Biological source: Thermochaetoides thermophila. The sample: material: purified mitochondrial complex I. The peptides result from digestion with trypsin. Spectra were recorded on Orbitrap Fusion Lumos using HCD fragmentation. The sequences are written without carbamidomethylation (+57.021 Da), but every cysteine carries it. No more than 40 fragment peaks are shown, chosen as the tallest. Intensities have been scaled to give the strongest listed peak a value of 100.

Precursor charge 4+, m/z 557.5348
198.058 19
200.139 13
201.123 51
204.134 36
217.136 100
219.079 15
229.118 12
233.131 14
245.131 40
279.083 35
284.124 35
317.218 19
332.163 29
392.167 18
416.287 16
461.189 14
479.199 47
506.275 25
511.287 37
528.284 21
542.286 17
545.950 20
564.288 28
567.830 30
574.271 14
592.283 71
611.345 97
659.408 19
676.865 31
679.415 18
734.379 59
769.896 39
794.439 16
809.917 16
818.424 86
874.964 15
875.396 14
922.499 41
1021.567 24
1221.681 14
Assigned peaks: 679.415 [y5], 794.439 [y6], 922.499 [y7], 1021.567 [y8], 511.287 [y8++], 567.830 [y9++], 1221.681 [y10], 611.345 [y10++], 676.865 [y11++], 734.379 [y12++], 769.896 [y13++], 818.424 [y14++], 545.950 [y14+++], 874.964 [y15++], 201.123 [b2], 332.163 [b3], 479.199 [b4], 592.283 [b5], 875.396 [b8], 809.917 [y14-NH3++], 461.189 [b4-H2O], 528.284 [b5-CH4SO], 574.271 [b5-H2O], 564.288 [a5], 217.136 [internal LM-CO], 219.079 [internal MS], 245.131 [internal LM], 279.083 [internal MM(+15.99)], 284.124 [internal PAD], 392.167 [internal LMM(+15.99)]
Top candidate: SLMM(+15.99)LPADMSLVQDKEFKK [95%]
Mods: oxidation on M4
Chemical formula: C97H163N23O30S3
Theoretical neutral mass: 2226.1098 Da
Bonds covered: 13 of 18
Protein match: Peroxidase (CTHT_0054130, G0SBM7)
Position in protein: 293-311
Species: Chaetomium thermophilum
Order not shown by the fragments: S1-L2, K15-K19